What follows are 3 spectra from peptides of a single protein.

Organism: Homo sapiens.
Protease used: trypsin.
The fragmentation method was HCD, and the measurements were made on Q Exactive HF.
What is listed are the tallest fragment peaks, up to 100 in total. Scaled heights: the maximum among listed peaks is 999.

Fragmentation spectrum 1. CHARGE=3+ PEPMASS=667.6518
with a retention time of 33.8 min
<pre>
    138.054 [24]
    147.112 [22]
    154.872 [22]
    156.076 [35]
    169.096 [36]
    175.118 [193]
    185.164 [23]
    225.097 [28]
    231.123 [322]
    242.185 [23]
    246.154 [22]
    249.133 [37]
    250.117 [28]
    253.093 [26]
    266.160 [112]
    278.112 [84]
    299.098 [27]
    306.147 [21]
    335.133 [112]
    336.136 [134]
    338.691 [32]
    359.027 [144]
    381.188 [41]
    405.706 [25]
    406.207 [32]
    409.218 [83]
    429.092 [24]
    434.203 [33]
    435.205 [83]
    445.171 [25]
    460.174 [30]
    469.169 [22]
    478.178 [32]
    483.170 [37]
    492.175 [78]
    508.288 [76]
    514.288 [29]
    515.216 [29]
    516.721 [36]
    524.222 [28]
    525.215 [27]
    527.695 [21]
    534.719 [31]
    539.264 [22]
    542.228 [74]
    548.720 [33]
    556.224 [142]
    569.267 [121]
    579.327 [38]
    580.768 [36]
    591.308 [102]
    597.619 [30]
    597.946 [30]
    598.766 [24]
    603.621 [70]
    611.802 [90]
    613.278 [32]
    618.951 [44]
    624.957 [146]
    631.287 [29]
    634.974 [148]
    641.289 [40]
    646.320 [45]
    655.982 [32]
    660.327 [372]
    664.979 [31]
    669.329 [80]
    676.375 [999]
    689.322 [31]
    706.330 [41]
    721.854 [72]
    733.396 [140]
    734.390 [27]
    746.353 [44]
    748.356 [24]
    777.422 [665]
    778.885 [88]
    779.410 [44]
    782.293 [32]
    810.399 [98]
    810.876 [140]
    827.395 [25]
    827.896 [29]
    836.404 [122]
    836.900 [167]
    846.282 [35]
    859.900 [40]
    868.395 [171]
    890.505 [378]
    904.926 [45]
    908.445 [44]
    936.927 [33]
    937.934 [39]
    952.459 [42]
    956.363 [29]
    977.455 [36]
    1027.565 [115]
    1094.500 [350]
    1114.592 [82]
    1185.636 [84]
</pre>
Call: KHN(deam)NC(pam)M(ox)ASHLTPAVYAR
ID confidence: almost certain, 98%
Close rivals: -
Ions assigned: {"175.12": "y1 +R", "246.15": "y2 +A", "409.22": "y3 +Y", "508.29": "y4 +V", "579.33": "y5 +A", "676.38": "y6 +P", "338.69": "y6 2+", "777.42": "y7 +T", "890.51": "y8 +L", "1027.57": "y9 +H", "514.29": "y9 2+", "1114.59": "y10 +S", "1185.64": "y11 +A", "810.88": "y14 2+ +NC(pam)M(ox)", "868.40": "y15 2+ +N(deam)", "936.93": "y16 2+ +H", "624.96": "y16 3+", "266.16": "b2 +KH", "381.19": "b3 +N(deam)", "556.22": "b9 2+", "778.89": "y14-CH4SO 2+", "904.93": "y16-CH4SO 2+", "249.13": "b2-NH3", "956.36": "b8-H2O", "646.32": "parent-CH4SO 3+", "169.10": "internal-PA", "225.10": "internal-SH", "253.09": "internal-HN(deam)"}

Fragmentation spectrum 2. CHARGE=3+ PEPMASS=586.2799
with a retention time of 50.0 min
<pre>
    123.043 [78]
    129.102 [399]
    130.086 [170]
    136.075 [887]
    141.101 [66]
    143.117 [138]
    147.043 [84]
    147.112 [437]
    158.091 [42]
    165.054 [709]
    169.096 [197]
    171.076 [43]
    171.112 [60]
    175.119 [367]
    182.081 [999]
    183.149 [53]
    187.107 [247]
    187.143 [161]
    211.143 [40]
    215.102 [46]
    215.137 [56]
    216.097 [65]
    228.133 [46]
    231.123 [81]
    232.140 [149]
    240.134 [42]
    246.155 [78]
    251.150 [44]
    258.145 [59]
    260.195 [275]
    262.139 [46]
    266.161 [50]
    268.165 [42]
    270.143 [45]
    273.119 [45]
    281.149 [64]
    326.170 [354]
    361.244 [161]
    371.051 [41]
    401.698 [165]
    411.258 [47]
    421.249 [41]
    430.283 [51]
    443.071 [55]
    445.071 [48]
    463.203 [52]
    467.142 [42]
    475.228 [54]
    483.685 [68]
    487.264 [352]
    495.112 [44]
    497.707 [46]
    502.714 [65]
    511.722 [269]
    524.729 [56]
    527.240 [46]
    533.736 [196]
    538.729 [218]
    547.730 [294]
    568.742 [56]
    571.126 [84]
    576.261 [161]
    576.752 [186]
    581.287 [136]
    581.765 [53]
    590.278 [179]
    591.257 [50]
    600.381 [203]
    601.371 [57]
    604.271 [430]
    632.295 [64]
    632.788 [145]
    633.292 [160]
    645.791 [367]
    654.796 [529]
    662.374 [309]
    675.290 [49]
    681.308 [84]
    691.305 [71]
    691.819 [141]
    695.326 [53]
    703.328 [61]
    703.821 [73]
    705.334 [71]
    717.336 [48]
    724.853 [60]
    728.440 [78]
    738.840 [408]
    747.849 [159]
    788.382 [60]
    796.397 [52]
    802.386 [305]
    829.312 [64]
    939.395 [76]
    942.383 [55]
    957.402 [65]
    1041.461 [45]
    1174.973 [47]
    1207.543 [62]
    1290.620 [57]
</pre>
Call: KHNNC(pam)MASHLTPAVY
ID confidence: almost certain, 99%
Close rivals: -
Ions assigned: {"182.08": "y1 +Y", "281.15": "y2 +V", "632.30": "y11 2+", "266.16": "b2 +KH", "957.40": "b8", "547.73": "b9 2+ +H", "1207.54": "b10 +L", "604.27": "b10 2+", "654.80": "b11 2+ +T", "703.33": "b12 2+ +P", "738.84": "b13 2+ +A", "788.38": "b14 2+ +V", "939.40": "b8-H2O", "538.73": "b9-H2O 2+", "645.79": "b11-H2O 2+", "268.17": "internal-PAV", "270.14": "internal-TPA", "136.08": "imm Y"}

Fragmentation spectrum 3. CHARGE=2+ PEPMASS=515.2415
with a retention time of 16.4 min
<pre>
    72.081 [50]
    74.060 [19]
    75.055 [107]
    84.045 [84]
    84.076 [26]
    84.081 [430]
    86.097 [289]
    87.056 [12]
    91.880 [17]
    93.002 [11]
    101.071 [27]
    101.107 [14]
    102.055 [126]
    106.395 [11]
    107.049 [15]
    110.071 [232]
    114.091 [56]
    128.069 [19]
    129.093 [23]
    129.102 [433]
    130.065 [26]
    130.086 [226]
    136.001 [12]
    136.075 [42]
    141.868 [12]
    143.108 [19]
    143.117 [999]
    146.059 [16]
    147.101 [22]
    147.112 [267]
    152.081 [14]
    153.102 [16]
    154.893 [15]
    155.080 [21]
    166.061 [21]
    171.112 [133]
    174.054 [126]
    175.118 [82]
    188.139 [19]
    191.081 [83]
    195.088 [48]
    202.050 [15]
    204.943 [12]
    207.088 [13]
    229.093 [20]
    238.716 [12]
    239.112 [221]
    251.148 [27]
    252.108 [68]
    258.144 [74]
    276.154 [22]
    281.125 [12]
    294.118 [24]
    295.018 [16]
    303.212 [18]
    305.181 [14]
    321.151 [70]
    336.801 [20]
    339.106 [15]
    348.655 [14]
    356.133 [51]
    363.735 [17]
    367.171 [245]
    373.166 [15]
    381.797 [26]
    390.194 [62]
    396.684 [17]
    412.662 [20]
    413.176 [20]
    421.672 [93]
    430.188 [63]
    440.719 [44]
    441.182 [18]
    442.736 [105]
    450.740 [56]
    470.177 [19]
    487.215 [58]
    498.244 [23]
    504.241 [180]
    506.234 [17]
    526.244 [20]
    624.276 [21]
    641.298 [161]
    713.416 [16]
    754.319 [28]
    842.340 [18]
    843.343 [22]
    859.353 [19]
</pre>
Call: GIW(diox)HNNEK
ID confidence: highly likely, 90%
Close rivals: -
Ions assigned: {"147.11": "y1 +K", "276.15": "y2 +E", "390.19": "y3 +N", "504.24": "y4 +N", "641.30": "y5 +H", "321.15": "y5 2+", "859.35": "y6 +W(diox)", "430.19": "y6 2+", "171.11": "b2 +GI", "526.24": "b4 +W(diox)H", "754.32": "b6 +NN", "129.10": "y1-H2O", "130.09": "y1-NH3", "258.14": "y2-H2O", "373.17": "y3-NH3", "487.22": "y4-NH3", "624.28": "y5-NH3", "842.34": "y6-NH3", "421.67": "y6-NH3 2+", "153.10": "b2-H2O", "143.12": "a2", "498.24": "a4", "506.23": "parent-H2O 2+", "229.09": "internal-NN", "252.11": "internal-HN", "356.13": "internal-W(diox)H", "470.18": "internal-W(diox)HN", "84.05": "imm E-H2O", "84.08": "imm K-NH3", "86.10": "imm L/I", "87.06": "imm N", "101.11": "imm K", "102.06": "imm E", "110.07": "imm H"}

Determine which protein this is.
Creatine kinase U-type, mitochondrial (CKMT1A, P12532).

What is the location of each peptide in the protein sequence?
KHNNCMASHLTPAVY (58-72), KHNNCMASHLTPAVYAR (58-74), GIWHNNEK (249-256).

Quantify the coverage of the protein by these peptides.
They cover 25 of 417 residues (6%).